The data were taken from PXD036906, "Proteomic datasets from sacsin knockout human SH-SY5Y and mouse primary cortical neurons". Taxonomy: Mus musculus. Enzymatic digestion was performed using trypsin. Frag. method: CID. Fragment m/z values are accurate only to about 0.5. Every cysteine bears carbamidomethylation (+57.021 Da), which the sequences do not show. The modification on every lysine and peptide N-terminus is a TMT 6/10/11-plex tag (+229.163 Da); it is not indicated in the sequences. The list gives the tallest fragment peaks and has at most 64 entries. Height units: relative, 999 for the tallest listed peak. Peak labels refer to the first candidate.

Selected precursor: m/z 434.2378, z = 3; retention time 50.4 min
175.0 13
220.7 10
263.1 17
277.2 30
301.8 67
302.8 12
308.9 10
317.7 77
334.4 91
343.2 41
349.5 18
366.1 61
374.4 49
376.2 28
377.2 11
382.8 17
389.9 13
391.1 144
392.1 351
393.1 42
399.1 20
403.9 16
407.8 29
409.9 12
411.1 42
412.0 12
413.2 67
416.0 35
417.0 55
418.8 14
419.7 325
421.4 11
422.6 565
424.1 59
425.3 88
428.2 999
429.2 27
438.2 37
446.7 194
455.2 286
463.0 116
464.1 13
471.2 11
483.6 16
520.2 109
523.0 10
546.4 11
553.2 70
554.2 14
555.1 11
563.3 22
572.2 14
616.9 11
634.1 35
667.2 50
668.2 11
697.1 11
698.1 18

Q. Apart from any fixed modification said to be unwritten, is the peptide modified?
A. Modifications to report: none.

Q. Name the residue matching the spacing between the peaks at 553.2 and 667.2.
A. Difference 114.0, in line with asparagine (N) (residue mass 114.0).

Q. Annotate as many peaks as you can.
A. 392.1 = y3, 463.0 = y4, 520.2 = y5, 634.1 = y6, 317.7 = y6^2, 343.2 = b1, 553.2 = b3, 667.2 = b4, 391.1 = b5^2, 419.7 = b6^2, 455.2 = b7^2, 446.7 = b7-H2O^2 or b7-NH3^2, 428.2 = precursor-H2O^3, 393.1 = y3 13C, 464.1 = y4 13C, 554.2 = b3 13C, 668.2 = b4 13C

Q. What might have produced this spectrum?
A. IPLNNGAGCR (confidence 99%)